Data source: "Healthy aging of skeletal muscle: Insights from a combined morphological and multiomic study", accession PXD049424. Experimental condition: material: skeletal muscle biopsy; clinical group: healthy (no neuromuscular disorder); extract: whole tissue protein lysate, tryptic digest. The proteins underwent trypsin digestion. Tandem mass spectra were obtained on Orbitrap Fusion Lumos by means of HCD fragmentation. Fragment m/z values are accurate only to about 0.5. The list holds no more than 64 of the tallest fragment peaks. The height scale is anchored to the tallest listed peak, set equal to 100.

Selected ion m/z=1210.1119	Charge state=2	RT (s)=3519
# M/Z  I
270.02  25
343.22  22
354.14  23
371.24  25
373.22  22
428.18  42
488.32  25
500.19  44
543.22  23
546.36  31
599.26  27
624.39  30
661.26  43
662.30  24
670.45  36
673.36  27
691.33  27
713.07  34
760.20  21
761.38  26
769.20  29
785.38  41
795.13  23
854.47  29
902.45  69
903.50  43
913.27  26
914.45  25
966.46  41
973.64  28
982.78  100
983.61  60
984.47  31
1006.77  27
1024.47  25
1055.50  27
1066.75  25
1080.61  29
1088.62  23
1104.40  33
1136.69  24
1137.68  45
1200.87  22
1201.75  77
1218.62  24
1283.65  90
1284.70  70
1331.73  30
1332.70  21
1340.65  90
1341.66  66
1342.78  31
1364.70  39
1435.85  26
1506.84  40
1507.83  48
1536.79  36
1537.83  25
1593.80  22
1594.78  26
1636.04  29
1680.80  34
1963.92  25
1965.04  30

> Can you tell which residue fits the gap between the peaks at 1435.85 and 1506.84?
Gap 70.99: alanine (A), residue mass 71.04.

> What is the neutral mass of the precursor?
Subtract 1.00728 from the m/z and multiply the result by 2: 2418.209 Da.

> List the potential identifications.
PDGTEVADKAAYLQSLNSADLLK, highly likely

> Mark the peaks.
y11 at 1201.75, b5 at 500.19, b10-H2O or b19++ at 966.46, b8 at 785.38, y14 at 1506.84, y12 at 1364.70, b7 at 670.45, y21++ at 1104.40, b13 at 1331.73, b21++ at 1080.61, b6 at 599.26, b11 at 1055.50, y13 at 1435.85, y4 at 488.32, b4 at 371.24, b3 at 270.02, y20-H2O++ at 1066.75, b12 at 1218.62, y10 at 1088.62, b4-NH3 at 354.14, a4 at 343.22, y3 at 373.22, b13 isotope at 1332.70

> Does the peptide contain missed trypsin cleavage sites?
Yes; the enzyme missed 1, after K9.

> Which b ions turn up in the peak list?
b3, b4, b5, b6, b7, b8, b11, b12, b13 and b21.